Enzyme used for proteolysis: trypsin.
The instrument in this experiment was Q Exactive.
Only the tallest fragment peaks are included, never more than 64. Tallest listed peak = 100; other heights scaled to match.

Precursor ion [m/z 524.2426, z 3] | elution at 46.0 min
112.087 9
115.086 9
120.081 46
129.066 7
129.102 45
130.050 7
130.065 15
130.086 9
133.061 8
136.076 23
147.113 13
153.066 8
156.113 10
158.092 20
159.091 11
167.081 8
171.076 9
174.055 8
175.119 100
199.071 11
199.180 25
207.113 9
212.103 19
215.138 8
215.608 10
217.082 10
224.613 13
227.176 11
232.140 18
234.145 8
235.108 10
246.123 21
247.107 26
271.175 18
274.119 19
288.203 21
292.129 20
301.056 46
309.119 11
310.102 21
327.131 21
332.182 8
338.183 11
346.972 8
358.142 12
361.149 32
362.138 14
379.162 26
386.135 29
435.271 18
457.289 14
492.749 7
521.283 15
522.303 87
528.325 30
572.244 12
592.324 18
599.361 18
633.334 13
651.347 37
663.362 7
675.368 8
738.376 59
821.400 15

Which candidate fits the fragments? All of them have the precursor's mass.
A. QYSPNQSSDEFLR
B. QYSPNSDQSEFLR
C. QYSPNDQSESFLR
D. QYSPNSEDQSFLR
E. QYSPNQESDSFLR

Option C, QYSPNDQSESFLR. Ion matches (b and y): 5 for A, 6 for B, 8 for C, 6 for D and 6 for E.

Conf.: high
Interpreted peaks: y1 = 175.12; y2 = 288.20; y3 = 435.27; y4 = 522.30; y5 = 651.35; y6 = 738.38; b2 = 292.13; b3 = 379.16; y1-NH3 = 158.09; y2-NH3 = 271.18; y5-H2O = 633.33; b2-H2O = 274.12; b3-H2O = 361.15; b3-NH3 = 362.14; b5-H2O = 572.24; internal-SE-H2O = 199.07; internal-SF-CO = 207.11; internal-PN = 212.10; internal-SE = 217.08; internal-SF = 235.11; internal-PND = 327.13; R-NH3 immonium = 112.09; F immonium = 120.08; Y immonium = 136.08